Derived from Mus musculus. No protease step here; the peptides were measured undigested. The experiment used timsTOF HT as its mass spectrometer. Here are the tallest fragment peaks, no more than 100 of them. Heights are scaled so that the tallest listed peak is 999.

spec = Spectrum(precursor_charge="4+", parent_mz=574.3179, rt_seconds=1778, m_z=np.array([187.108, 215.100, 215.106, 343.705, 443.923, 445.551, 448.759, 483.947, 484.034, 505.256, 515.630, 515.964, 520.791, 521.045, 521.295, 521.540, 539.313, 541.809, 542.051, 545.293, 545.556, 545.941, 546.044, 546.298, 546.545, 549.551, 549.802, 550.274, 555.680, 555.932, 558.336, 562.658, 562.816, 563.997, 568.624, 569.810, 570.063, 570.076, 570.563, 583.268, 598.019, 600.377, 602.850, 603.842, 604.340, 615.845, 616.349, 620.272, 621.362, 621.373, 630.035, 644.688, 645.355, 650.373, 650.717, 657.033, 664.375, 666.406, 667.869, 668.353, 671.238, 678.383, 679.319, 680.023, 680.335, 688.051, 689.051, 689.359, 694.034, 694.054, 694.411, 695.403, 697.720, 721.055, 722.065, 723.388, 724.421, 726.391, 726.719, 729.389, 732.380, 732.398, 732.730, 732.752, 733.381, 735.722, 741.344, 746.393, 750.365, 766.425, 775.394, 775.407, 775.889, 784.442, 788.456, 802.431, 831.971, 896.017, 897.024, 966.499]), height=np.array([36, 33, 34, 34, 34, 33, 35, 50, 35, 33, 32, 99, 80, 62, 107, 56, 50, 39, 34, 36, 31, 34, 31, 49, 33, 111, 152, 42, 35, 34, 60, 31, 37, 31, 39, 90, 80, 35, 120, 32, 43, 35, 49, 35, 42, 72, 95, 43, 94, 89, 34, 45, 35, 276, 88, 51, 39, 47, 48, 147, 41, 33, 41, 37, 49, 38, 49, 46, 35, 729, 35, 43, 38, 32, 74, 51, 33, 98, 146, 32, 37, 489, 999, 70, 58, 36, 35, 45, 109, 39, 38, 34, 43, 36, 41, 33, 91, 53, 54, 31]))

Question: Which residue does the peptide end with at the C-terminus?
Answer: Residue: leucine or isoleucine (L/I).

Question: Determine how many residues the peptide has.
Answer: 20 residues.

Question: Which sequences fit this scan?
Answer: VDMSAKSKIQKLSKAMREML, 99%

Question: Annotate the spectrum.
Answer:
732.730: y19 3+ iso1
694.054: y18 3+
732.398: y19 3+
650.373: y17 3+
549.802: y19 4+ iso1
549.551: y19 4+
750.365: y6
521.295: y18 4+ iso2
621.362: y16 3+
831.971: y14 2+
569.810: precursor-H2O 4+
520.791: y18 4+
570.063: precursor-NH3 4+
521.045: y18 4+ iso1
896.017: y15 2+
539.313: b15 3+
667.869: y11 2+
604.340: y10 2+ iso1
679.319: y5
788.456: y13 2+
187.108: a2
603.842: y10 2+
443.923: b12 3+
724.421: y12 2+
215.100: b2
515.630: b14 3+